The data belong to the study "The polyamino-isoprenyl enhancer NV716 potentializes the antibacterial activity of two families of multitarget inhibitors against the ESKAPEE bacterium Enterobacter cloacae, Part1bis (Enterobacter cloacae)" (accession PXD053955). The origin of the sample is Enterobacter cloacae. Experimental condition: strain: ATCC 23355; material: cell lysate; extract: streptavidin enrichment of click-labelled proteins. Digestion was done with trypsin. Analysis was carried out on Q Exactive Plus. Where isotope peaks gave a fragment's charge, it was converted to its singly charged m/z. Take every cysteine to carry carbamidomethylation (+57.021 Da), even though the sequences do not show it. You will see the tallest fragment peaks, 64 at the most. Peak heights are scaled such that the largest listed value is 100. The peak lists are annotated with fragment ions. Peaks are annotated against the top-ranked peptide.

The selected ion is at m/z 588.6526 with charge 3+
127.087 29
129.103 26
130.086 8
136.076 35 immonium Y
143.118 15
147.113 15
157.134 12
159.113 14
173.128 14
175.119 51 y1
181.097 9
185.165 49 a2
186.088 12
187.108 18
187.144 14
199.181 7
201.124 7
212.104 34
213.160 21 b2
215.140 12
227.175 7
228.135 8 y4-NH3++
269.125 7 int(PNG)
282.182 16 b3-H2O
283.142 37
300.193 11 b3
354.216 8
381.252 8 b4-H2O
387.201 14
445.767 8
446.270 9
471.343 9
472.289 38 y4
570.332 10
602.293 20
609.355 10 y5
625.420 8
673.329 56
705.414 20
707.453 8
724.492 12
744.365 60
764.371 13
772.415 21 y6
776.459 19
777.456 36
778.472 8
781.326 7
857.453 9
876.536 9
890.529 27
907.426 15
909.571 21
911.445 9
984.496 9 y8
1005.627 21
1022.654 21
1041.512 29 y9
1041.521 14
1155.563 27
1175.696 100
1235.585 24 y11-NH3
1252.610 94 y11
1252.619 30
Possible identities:
#1 LVSVLPNGPDYHPTVR | 0.99
Mods: none
Elemental formula: C80H126N22O23
Theoretical neutral mass: 1762.9366 Da
Precursor error: -0.4 ppm
Cleavages seen: 9 of 15
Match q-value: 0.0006